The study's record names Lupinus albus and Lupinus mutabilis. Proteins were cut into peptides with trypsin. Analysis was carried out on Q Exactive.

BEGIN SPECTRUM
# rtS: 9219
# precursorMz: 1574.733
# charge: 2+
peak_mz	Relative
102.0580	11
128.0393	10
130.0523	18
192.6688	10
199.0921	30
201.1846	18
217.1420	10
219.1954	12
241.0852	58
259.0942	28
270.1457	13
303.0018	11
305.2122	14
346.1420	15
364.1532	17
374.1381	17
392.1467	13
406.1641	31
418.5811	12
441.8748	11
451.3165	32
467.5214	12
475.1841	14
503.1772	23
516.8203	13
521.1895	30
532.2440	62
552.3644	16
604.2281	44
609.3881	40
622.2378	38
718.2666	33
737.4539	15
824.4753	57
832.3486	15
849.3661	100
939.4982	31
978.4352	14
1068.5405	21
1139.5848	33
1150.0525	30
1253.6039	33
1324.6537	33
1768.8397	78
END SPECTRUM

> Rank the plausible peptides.
* (ac)-SEFDTNIPTAFDPFAEANAEDSGAGTK(itraq8) (prob. 99%)

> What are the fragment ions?
130.0523 b1+, 241.0852 b2-H2O+, 259.0942 b2+, 270.1457 int PTA, 305.2122 cleaved tag, 346.1420 int FDT-H2O, 364.1532 int FDT, 392.1467 int EFD, 406.1641 b3+, 451.3165 y1+, 503.1772 b4-H2O+, 521.1895 b4+, 532.2440 int PTAFD, 552.3644 y2+, 604.2281 b5-H2O+, 609.3881 y3+, 622.2378 b5+, 718.2666 b6-H2O+, 737.4539 y5+, 824.4753 y6+, 832.3486 b7-NH3+, 849.3661 b7+, 939.4982 y7+, 1068.5405 y8+, 1139.5848 y9+, 1253.6039 y10+, 1324.6537 y11+, 1768.8397 y15+

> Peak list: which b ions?
b1, b2, b3, b4, b5 and b7.

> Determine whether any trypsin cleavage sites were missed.
No, none.